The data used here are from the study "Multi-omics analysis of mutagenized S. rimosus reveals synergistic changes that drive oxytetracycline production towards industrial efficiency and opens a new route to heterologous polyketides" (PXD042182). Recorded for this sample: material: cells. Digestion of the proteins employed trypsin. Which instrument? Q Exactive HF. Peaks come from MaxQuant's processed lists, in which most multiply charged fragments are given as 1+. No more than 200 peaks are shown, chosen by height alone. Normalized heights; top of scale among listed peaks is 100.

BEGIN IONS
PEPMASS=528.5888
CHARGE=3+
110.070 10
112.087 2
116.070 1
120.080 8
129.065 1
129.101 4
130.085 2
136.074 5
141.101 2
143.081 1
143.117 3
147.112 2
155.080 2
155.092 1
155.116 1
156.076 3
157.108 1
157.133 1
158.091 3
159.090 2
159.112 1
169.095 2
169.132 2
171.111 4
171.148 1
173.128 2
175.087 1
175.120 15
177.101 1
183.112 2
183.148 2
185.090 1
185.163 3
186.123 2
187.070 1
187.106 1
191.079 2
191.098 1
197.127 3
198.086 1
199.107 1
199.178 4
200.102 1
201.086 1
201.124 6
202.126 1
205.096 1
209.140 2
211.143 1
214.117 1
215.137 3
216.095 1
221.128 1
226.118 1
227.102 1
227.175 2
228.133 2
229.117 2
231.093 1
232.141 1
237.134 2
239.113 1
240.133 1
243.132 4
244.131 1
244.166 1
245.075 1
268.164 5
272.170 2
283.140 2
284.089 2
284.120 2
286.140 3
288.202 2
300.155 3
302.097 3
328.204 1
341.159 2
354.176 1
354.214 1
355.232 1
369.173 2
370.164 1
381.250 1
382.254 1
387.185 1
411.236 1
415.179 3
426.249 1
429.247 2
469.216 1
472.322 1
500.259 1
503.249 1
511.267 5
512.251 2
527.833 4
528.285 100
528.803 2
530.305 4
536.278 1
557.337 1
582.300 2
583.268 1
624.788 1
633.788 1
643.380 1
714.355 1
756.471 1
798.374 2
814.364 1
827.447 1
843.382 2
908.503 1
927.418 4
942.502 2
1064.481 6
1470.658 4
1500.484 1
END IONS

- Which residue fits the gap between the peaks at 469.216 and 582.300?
  The step is 113.084; leucine or isoleucine (L/I) has residue mass 113.084 and matches it.

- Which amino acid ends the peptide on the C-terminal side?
  Arginine, symbol R.

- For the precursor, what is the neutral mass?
  Result 1582.745 Da; calc: (m/z − 1.00728) × 3.

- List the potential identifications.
  LGFTTHETDLMYR
Conf.: firm, 99%

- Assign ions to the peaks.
  immonium H at 110.070; immonium R-NH3 at 112.087; immonium F at 120.080; immonium Y at 136.074; a2 at 143.117; y1-H2O at 157.108; y1-NH3 at 158.091; b2 at 171.111; y1 at 175.120; y4-NH3^2 at 283.140; y3 at 469.216; y4 at 582.300; y9^2 at 583.268; y10-H2O^2 at 624.788; y10^2 at 633.788; y6 at 798.374; y7 at 927.418; y8 at 1064.481; y12 at 1470.658